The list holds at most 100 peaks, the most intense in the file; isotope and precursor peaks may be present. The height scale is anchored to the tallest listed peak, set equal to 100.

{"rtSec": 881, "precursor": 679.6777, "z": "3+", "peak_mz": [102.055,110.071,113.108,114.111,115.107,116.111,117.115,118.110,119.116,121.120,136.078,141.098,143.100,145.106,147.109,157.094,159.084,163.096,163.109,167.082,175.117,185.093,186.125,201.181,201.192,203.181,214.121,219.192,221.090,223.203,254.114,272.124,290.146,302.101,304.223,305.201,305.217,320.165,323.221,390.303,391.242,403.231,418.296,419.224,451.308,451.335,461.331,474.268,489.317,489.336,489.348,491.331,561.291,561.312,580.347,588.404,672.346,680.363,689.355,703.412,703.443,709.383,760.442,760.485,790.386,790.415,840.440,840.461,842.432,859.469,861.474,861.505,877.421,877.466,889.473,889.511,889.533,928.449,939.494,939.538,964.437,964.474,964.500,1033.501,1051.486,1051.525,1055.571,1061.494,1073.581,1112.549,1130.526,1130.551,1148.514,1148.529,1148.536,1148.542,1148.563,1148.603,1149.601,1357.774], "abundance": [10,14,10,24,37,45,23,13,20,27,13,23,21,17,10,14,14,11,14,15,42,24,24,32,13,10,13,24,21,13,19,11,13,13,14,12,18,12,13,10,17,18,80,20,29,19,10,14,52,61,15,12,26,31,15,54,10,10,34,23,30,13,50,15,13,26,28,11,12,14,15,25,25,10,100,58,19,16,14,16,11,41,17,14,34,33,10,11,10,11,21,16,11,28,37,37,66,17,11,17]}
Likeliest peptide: (+304.21)-LAVDGEPSSSTQSALDR (0.99)
Formula: C77[13C]7H141N24[15N]O33 | Share of listed intensity explained: 45% | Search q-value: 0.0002 | Neutral mass: 2036.011 Da | Order not shown by the fragments: none
Fragment assignments:
102.06	E immonium
113.11	reporter
114.11	reporter
115.11	reporter
116.11	reporter
117.12	reporter
118.11	reporter
119.12	reporter
121.12	reporter
175.12	y1
272.12	internal VDG
290.15	y2
302.10	internal DGE
390.30	a1
403.23	y3
418.30	b1
461.33	a2
474.27	y4
489.34	b2
561.29	y5
588.40	b3
672.35	y6-NH3
689.36	y6
703.44	b4
760.44	b5
790.42	y7
861.51	a6
877.42	y8
889.51	b6
964.47	y9
1033.50	y10-H2O
1051.49	y10
1055.57	b8-H2O
1073.58	b8
1130.55	y11-H2O
1148.56	y11

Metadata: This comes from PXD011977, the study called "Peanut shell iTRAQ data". This sample is of Arachis hypogaea origin. The digest was prepared with trypsin. The instrument was TripleTOF 5600.